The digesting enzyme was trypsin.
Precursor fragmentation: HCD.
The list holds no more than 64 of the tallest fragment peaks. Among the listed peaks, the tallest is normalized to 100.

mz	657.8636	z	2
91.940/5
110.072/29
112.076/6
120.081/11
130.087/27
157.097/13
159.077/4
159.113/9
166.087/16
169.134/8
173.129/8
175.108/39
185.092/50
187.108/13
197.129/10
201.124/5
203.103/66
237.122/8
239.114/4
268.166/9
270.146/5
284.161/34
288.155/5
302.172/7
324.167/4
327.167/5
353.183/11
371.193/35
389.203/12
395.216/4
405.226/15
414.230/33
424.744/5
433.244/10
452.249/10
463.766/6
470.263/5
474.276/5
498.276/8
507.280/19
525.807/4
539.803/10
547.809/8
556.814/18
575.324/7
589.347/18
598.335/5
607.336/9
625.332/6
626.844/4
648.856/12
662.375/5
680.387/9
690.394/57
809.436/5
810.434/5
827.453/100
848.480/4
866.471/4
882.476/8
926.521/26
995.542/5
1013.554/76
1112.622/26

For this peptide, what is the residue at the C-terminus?
Residue: phenylalanine (F).

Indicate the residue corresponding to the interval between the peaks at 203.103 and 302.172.
The residue mass of valine (V) is 99.068, which matches the gap of 99.069.

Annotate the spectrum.
166.087 (y1), 237.122 (y2), 433.244 (y4), 589.347 (y5), 690.394 (y6), 827.453 (y7), 414.230 (y7^2+), 926.521 (y8), 463.766 (y8^2+), 1013.554 (y9), 507.280 (y9^2+), 1112.622 (y10), 556.814 (y10^2+), 607.336 (y11^2+), 203.103 (b2), 302.172 (b3), 389.203 (b4), 625.332 (b6), 882.476 (b8), 539.803 (b10^2+), 575.324 (b11^2+), 809.436 (y7-18), 810.434 (y7-17), 405.226 (y7-18^2+), 995.542 (y9-18), 498.276 (y9-18^2+), 547.809 (y10-18^2+), 598.335 (y11-18^2+), 185.092 (b2-18), 284.161 (b3-18), 371.193 (b4-18), 470.263 (b5-18), 175.108 (a2), 648.856 (precursor-18^2+), 159.113 (int(VS-28)), 169.134 (int(PV-28)), 173.129 (int(TV-28)), 187.108 (int(VS)), 197.129 (int(PV)), 201.124 (int(TV)), 239.114 (int(HT)), 268.166 (int(PVA)), 270.146 (int(TVS-18)), 288.155 (int(TVS)), 324.167 (int(SVH)), 395.216 (int(HTR)), 110.072 (Imm-H), 120.081 (Imm-F)

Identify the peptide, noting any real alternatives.
TTVSVHTRPVAF
Chance of being right: 99%

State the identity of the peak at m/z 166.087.
Assignment for m/z 166.087: y1, i.e. the last residue (F), charge 1+.

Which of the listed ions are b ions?
b2, b3, b4, b6, b8, b10 and b11.